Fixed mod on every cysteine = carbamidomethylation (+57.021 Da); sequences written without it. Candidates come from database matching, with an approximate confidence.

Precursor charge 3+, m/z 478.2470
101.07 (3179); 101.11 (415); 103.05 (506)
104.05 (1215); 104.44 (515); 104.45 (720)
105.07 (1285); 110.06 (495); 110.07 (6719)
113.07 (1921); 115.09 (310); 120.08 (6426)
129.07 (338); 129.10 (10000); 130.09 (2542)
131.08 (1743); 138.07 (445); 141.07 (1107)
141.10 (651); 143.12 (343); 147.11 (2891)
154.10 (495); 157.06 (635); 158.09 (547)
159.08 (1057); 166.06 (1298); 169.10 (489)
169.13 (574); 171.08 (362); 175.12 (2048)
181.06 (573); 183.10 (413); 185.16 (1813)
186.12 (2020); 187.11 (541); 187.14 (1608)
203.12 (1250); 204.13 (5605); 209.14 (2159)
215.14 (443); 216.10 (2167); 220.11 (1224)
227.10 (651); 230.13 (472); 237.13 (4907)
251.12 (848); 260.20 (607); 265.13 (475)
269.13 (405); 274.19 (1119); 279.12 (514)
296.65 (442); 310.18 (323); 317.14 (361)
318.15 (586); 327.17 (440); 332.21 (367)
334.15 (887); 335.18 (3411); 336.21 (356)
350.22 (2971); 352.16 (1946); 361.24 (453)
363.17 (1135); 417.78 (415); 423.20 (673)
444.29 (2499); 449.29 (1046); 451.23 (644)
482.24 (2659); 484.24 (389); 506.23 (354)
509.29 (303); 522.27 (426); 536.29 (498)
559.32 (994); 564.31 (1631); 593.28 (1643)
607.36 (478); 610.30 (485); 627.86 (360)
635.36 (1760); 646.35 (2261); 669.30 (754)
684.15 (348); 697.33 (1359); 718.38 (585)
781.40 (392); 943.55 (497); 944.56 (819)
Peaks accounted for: {"y1+ +K": 147.11, "y2+ +G": 204.13, "y3+ +M": 335.18, "y4+ +F": 482.24, "y5+ +Q": 610.30, "y6+ +S": 697.33, "b3+ +IVH": 350.22, "b4+ +V": 449.29, "b5+ +D": 564.31, "b6+ +A": 635.36, "y1-H2O+": 129.10, "y1-NH3+": 130.09, "y2-H2O+": 186.12, "y2-NH3+": 187.11, "y3-NH3+": 318.15, "y5-NH3+": 593.28, "b3-H2O+": 332.21, "b7-H2O+": 718.38, "a2+": 185.16, "a6+": 607.36, "int. HVD": 352.16, "int. SQF": 363.17, "int. HVDA": 423.20, "int. VHVD": 451.23, "immonium Q": 101.07, "immonium K": 101.11, "immonium M": 104.05, "immonium H": 110.07, "immonium F": 120.08}
Candidate sequences: {"IVHVDATSQFMGK": "99%"}
Mods: none
Molecular formula: C63H101N17O19S
Bonds covered: 10 of 12
Protein: GMP synthase [glutamine-hydrolyzing] (guaA, Q7WK13)
Location: 283-295

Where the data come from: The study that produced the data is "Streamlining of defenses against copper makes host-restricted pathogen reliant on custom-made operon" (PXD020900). Organism(s): Bordetella bronchiseptica. French press lysis; ultracentrifugation into soluble and insoluble fractions; short SDS-PAGE stacking, one gel slice per sample, in-gel trypsin digestion; nanoLC C18 500 mm, 170 min gradient; Q Exactive HCD top-15 DDA. Experimental condition: material: cells; medium: Stainer-Scholte medium. The protease here was trypsin. The mass spectrometer used for acquisition was Q Exactive.